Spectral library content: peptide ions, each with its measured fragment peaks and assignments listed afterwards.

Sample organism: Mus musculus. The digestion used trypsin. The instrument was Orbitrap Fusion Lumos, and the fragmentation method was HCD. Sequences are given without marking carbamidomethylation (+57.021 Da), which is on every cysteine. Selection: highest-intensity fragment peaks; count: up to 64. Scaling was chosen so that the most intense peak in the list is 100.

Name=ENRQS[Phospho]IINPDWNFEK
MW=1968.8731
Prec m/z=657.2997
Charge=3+
159.092/7 <immonium W>
168.065/15
169.133/7
175.119/12
178.227/8
178.244/10
185.092/7
186.076/15
204.087/33
212.103/7
213.087/14
228.135/10
274.092/71
290.135/9
292.103/15
324.169/10
332.680/28
333.176/15
341.686/24
346.678/7
366.140/9
423.225/7 <y3>
456.234/16
468.218/41 <y7^2>
508.215/10 <int(S[Phospho]IIN)>
513.209/14 <int(NPDW)>
537.267/20 <y4>
571.258/9
579.265/15
597.276/34 <b5-H3PO4>
611.340/11
615.262/8 <b10-H2O^2>
624.322/8
643.692/17
671.826/7
676.371/8
682.369/18
685.810/27
692.348/37
708.731/14
710.358/96 <b6-H3PO4>
723.350/32 <y5>
734.323/12
734.798/39
795.447/14
805.425/7
808.349/7 <b6>
823.441/17 <b7-H3PO4>
838.373/31 <y6>
849.356/18
850.346/8
859.973/7
903.411/15 <b7-H2O>
916.517/10
917.008/21
921.451/9
935.427/100 <y7>
937.478/24 <b8-H3PO4>
962.431/28
965.038/12
1014.072/10
1035.481/8
1049.471/27 <y8>
1061.443/7
Est. probability: 0.99

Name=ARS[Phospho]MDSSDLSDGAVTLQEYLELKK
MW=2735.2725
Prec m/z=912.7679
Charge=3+
169.097/11
178.241/11
183.113/11 <int(LS-H2O)>
187.143/23 <int(TL-CO)>
201.123/20 <int(LS)>
203.068/14 <int(DS)>
215.139/14 <int(TL)>
242.187/11 <int(LK)>
243.134/12 <int(LE)>
258.109/16 <int(QE)>
260.087/21 <int(SDG)>
275.208/18 <y2>
282.143/10
331.125/16 <int(SDGA)>
388.294/16 <y3>
406.198/12 <int(EYL)>
428.208/17 <b4-H3PO4>
465.657/18 <b8^2>
499.324/11 <y4-H2O>
517.334/29 <y4>
522.200/11 <b9^2>
534.257/13 <int(LQEY)>
535.244/14
543.237/15 <b5-H3PO4>
565.713/12 <b10^2>
602.747/15 <b12-H3PO4^2>
603.257/11
630.420/16 <y5>
635.303/11
641.215/31 <b5>
642.207/12
642.734/20 <b12-H2O^2>
646.264/12
651.738/35 <b12^2>
687.257/10 <b13^2>
710.234/14 <b6-H2O>
776.387/11
779.252/12
793.477/32 <y6>
794.495/12
832.326/36 <b8-H3PO4>
874.418/11
880.446/14
922.523/44 <y7>
930.302/100 <b8>
945.420/10 <b9-H3PO4>
1033.562/34 <y8-NH3>
1043.388/43 <b9>
1050.583/66 <y8>
1112.412/15 <b10-H2O>
1147.464/19 <b11-H3PO4>
1148.484/13
1163.665/46 <y9>
1245.444/20 <b11>
1264.714/100 <y10>
1275.529/30 <b13-H3PO4>
1302.462/22 <b12>
1303.482/16
1346.550/14
1363.778/30 <y11>
1373.505/50 <b13>
1375.538/20
1472.595/17
1693.896/11 <y15>
Est. probability: 0.99